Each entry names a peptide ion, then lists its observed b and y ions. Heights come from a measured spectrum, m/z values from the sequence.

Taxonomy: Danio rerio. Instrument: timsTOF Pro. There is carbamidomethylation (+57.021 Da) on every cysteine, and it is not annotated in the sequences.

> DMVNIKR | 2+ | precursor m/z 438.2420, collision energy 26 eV
> "530.341","1.00" y4
> "629.409","0.81" y5
> "416.298","0.25" y3
> "247.075","0.16" b2
> "460.186","0.07" b4
> "303.214","0.07" y2
> "346.143","0.07" b3
> "573.270","0.05" b5
> "701.365","0.02" b6
> "760.450","0.02" y6

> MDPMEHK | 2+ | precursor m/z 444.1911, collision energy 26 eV
> "641.308","1.00" y5
> "544.255","0.69" y4
> "284.172","0.29" y2
> "756.334","0.29" y6
> "413.214","0.26" y3
> "344.127","0.23" b3
> "247.075","0.22" b2

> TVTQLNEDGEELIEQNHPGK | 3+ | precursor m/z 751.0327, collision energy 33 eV
> "301.187","1.00" y3
> "1025.987","0.68" y18++
> "201.123","0.54" b2
> "975.956","0.49" b17++
> "405.199","0.47" y7++
> "854.892","0.47" y15++
> "657.357","0.45" b6
> "302.171","0.44" b3
> "975.464","0.39" y17++
> "922.474","0.38" y8
> "647.325","0.34" y11++
> "1035.558","0.34" y9
> "430.230","0.33" b4
> "582.804","0.32" y10++
> "680.347","0.32" y6
> "733.350","0.31" y13++
> "797.871","0.31" y14++
> "911.434","0.30" y16++
> "552.289","0.29" y5
> "809.390","0.27" y7
> "461.741","0.22" y8++
> "675.836","0.21" y12++
> "543.314","0.20" b5
> "438.246","0.08" y4
> "786.399","0.07" b7
> "901.426","0.06" b8
> "1164.601","0.06" y10

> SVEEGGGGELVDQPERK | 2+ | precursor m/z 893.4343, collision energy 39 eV
> "657.368","1.00" y5
> "529.309","0.92" y4
> "445.193","0.89" b4
> "772.395","0.63" y6
> "1014.474","0.35" b11
> "432.257","0.17" y3

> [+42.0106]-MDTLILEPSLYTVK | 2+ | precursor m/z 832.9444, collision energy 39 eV
> "503.217","1.00" b4
> "1049.588","0.67" y9
> "616.301","0.52" b5
> "807.461","0.46" y7
> "729.385","0.36" b6
> "936.504","0.32" y8
> "623.376","0.28" y5
> "347.229","0.27" y3
> "289.085","0.22" b2
> "510.292","0.19" y4
> "1162.672","0.13" y10
> "390.133","0.11" b3
> "174.058","0.09" b1
> "1275.756","0.09" y11
> "710.408","0.05" y6
> "858.428","0.04" b7

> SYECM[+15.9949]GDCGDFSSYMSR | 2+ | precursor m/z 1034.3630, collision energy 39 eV
> "393.191","1.00" y3
> "643.287","0.54" y5
> "744.233","0.46" b6
> "262.151","0.45" y2
> "687.211","0.44" b5
> "556.255","0.39" y4
> "1209.466","0.36" y10
> "540.176","0.35" b4
> "251.103","0.29" b2
> "1019.290","0.28" b8
> "380.145","0.27" b3
> "730.319","0.26" y6
> "992.414","0.25" y8
> "1191.339","0.25" b10
> "1049.436","0.18" y9
> "1425.439","0.17" b12
> "877.387","0.10" y7
> "1381.515","0.10" y12
> "859.260","0.08" b7

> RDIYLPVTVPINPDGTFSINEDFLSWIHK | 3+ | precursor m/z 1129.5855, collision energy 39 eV
> "670.367","1.00" y5
> "1057.604","0.92" b9
> "1165.576","0.91" y20++
> "1003.486","0.74" y17++
> "479.771","0.71" b8++
> "1171.605","0.66" b21++
> "284.172","0.61" y2
> "744.878","0.60" y12++
> "644.820","0.59" y10++
> "783.451","0.59" y6
> "529.306","0.54" b9++
> "857.488","0.49" b7
> "661.367","0.44" b5
> "379.713","0.39" b6++
> "691.396","0.35" b12++
> "548.283","0.32" b4
> "1267.741","0.32" b11
> "701.362","0.29" y11++
> "1060.508","0.28" y18++
> "429.248","0.27" b7++
> "1050.062","0.26" b19++
> "818.412","0.25" y13++
> "397.256","0.24" y3
> "930.520","0.24" y7
> "583.335","0.22" y4
> "1288.632","0.22" y10
> "634.374","0.13" b11++
> "1045.547","0.13" y8
> "1265.634","0.12" y22++
> "897.446","0.11" y15++
> "958.536","0.11" b8
> "1107.084","0.11" b20++
> "1174.589","0.11" y9
> "1488.748","0.11" y12

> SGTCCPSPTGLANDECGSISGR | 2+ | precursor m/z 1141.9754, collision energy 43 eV
> "750.255","1.00" b7
> "432.257","0.93" y4
> "576.310","0.84" y6
> "406.139","0.75" b4
> "566.170","0.75" b5
> "319.172","0.66" y3
> "980.410","0.64" y9
> "663.223","0.45" b6
> "736.341","0.43" y7

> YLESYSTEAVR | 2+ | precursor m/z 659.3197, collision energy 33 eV
> "493.229","1.00" b4
> "825.410","0.99" y7
> "662.347","0.92" y6
> "912.442","0.77" y8
> "277.155","0.65" b2
> "1041.485","0.55" y9
> "575.315","0.45" y5
> "474.267","0.44" y4
> "743.325","0.43" b6
> "656.293","0.35" b5
> "345.224","0.29" y3
> "406.197","0.22" b3
> "1154.569","0.09" y10

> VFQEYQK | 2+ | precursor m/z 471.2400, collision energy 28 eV
> "275.171","1.00" y2
> "247.144","0.94" b2
> "842.404","0.78" y6
> "375.203","0.75" b3
> "567.277","0.75" y4
> "438.235","0.58" y3
> "667.309","0.57" b5
> "695.336","0.55" y5
> "504.245","0.36" b4